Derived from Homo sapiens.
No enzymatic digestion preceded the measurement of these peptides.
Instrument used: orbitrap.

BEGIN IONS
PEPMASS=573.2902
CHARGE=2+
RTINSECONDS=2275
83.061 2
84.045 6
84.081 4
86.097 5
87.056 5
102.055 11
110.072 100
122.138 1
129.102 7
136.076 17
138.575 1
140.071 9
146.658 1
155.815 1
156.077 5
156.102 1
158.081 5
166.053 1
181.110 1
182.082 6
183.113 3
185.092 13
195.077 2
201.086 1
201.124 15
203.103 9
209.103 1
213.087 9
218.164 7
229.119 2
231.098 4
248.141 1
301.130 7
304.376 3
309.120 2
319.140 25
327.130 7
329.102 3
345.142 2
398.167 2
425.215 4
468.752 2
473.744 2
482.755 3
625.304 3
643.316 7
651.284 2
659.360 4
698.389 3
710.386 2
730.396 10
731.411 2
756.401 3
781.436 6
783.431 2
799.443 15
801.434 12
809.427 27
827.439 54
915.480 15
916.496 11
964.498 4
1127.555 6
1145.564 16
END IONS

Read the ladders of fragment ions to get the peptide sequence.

Precursor record: m/z 573.2902 | charge 2+ | neutral mass 1144.566 Da.

y series, C-terminal residue first, counted from water plus a proton (19.018):
y1 182.082: +163.064 = Y
y2 319.140: +137.058 = H
y ion 659.360: +340.220 = an unresolved gap
y ion 730.396: +71.036 = A
y ion 801.434: +71.038 = A
y ion 915.480: +114.046 = N
From: last y ion; to: whole peptide (MH+); difference: 230.09 = a gap that fits E + T, or M + V (order open)

b ions read from the N-terminal end; the starting point is a proton (1.007):
b2 231.098: +230.091 = a gap that fits E + T, or M + V (order open)
b3 345.142: +114.044 = N
b ion 643.316: +298.174 = an unresolved gap
b ion 756.401: +113.085 = L/I
b ion 827.439: +71.038 = A
b ion 964.498: +137.059 = H
Last b ion to whole peptide (MH+, less water): 163.06 = Y

Across the two ladders, b 643.316 to the complement of y 659.360: 156.10 = R

These singly charged ions give only part of the sequence: <gap 230.091>NAARLAHY. Any L could be I.

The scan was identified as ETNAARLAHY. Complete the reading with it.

230.091: ET, 230.090 by calculation
Calculated mass 1144.563 Da; observed 1144.566 Da.

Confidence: 99%
Fragment assignments: 84.045 = immonium E-H2O; 86.097 = immonium L/I; 87.056 = immonium N; 102.055 = a1; 110.072 = immonium H; 136.076 = immonium Y; 181.110 = int(AH-CO); 182.082 = y1; 203.103 = a2; 209.103 = int(AH); 213.087 = b2-H2O; 231.098 = b2; 301.130 = y2-H2O; 319.140 = y2; 327.130 = b3-H2O; 345.142 = b3; 398.167 = b4-H2O; 473.744 = b9-H2O++; 482.755 = b9++; 625.304 = b6-H2O; 643.316 = b6; 659.360 = y5; 730.396 = y6; 756.401 = b7; 799.443 = a8; 801.434 = y7; 809.427 = b8-H2O; 827.439 = b8; 915.480 = y8; 964.498 = b9; 1145.564 = p